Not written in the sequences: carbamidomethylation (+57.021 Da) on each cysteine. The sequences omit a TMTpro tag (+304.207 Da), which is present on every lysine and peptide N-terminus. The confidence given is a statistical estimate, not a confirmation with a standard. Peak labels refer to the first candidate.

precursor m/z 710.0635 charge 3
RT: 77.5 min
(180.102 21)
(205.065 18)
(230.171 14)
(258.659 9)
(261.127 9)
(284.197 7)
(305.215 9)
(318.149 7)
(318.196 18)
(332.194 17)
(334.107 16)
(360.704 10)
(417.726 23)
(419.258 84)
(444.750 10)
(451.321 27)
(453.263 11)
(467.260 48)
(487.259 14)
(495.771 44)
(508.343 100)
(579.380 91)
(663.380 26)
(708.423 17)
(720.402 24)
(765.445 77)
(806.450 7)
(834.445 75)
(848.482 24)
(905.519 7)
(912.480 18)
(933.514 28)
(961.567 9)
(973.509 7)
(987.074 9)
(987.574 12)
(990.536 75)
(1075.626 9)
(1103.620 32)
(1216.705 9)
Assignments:
* 451.321 = y1 +K
* 508.343 = y2 +G
* 579.380 = y3 +A
* 708.423 = y4 +E
* 765.445 = y5 +G
* 912.480 = y6 +M[Oxidation]
* 419.258 = b1 +N
* 663.380 = b3 +PF
* 720.402 = b4 +G
* 834.445 = b5 +N
* 933.514 = b6 +V
* 990.536 = b7 +G
* 1103.620 = b8 +L
* 1216.705 = b9 +L
* 848.482 = y6-CH4SO
* 961.567 = y7-CH4SO
* 973.509 = b7-NH3
* 806.450 = a5
* 905.519 = a6
* 1075.626 = a8
* 205.065 = int M[Oxidation]G
* 261.127 = int LM[Oxidation]
* 284.197 = int GLL
* 318.149 = int LM[Oxidation]G
* 334.107 = int M[Oxidation]GE
* 305.215 = intact tag
Sequences that fit: {"NPFGNVGLLM[Oxidation]GEAGK": "confident"}
PTMs: oxidation on M10
Precursor error: +2.0 ppm
Share of listed intensity explained: 76%
Backbone bonds with an ion: 13 of 14
From protein: Very long-chain specific acyl-CoA dehydrogenase, mitochondrial (Acadvl, P50544)
Measured neutral mass: 2127.169 Da

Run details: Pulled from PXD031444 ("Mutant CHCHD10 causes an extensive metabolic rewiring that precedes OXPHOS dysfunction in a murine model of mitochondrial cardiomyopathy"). The sample was sourced from Mus musculus. Sample details: material: heart. The enzyme used for digestion was trypsin. Recorded with HCD fragmentation (instrument: Orbitrap Fusion Lumos).